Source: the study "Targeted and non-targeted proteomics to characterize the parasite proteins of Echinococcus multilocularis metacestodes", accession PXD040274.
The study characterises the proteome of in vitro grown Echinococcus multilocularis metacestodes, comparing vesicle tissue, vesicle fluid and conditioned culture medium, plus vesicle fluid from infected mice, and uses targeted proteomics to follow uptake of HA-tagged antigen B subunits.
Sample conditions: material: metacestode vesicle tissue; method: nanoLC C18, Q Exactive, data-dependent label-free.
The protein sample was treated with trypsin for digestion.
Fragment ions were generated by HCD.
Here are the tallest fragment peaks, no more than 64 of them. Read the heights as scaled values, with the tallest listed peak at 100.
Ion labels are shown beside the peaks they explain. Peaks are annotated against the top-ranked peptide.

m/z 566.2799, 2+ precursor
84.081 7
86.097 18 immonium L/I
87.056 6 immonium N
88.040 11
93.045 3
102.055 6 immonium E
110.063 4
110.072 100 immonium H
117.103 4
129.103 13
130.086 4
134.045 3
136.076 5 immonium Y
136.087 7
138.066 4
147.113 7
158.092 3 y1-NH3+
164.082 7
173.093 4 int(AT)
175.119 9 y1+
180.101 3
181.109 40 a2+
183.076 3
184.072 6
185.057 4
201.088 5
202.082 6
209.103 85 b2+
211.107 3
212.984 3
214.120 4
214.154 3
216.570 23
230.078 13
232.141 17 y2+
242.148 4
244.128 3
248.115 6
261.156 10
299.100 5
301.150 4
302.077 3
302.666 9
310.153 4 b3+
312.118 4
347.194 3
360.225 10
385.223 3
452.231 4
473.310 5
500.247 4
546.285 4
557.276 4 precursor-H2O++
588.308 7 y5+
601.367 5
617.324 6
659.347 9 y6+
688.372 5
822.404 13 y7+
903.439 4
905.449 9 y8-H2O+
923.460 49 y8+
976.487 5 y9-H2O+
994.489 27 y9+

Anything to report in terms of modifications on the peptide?
No reportable modification.

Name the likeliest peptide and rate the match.
HATYANLEGR
Est. probability: 99%